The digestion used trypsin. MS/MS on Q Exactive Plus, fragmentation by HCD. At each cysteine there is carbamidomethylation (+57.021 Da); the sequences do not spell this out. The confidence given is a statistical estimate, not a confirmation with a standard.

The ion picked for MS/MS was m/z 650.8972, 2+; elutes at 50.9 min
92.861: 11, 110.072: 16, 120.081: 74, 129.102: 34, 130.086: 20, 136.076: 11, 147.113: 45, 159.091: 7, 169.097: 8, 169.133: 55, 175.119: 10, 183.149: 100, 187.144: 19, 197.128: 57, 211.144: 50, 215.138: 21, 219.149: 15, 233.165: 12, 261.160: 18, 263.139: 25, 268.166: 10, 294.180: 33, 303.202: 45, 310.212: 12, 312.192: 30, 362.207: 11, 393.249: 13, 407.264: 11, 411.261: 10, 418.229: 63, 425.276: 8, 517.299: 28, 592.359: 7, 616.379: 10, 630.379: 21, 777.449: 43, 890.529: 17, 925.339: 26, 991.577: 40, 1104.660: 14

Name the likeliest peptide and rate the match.
VPLTIFLVN(+0.98)GVK (confidence 99%)

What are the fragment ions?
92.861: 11 ?, 110.072: 16 ?, 120.081: 74 Imm-F, 129.102: 34 y1-H2O, 130.086: 20 y1-NH3, 136.076: 11 ?, 147.113: 45 y1, 159.091: 7 ?, 169.097: 8 ?, 169.133: 55 a2, 175.119: 10 ?, 183.149: 100 internal PL-CO, 187.144: 19 internal LT-CO, 197.128: 57 b2, 211.144: 50 internal PL, 215.138: 21 internal LT, 219.149: 15 ?, 233.165: 12 internal IF-CO, 261.160: 18 internal IF, 263.139: 25 ?, 268.166: 10 ?, 294.180: 33 internal PLT-H2O, 303.202: 45 y3, 310.212: 12 b3, 312.192: 30 internal PLT, 362.207: 11 internal TIF, 393.249: 13 b4-H2O, 407.264: 11 ?, 411.261: 10 b4, 418.229: 63 y4, 425.276: 8 internal PLTI, 517.299: 28 y5, 592.359: 7 y11-H2O 2+, 616.379: 10 ?, 630.379: 21 y6, 777.449: 43 y7, 890.529: 17 y8, 925.339: 26 ?, 991.577: 40 y9, 1104.660: 14 y10

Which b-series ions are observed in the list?
b2, b3 and b4.

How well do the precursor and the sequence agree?
The theoretical m/z is 650.8974, which gives an error of -0.3 ppm.

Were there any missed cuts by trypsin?
No, none.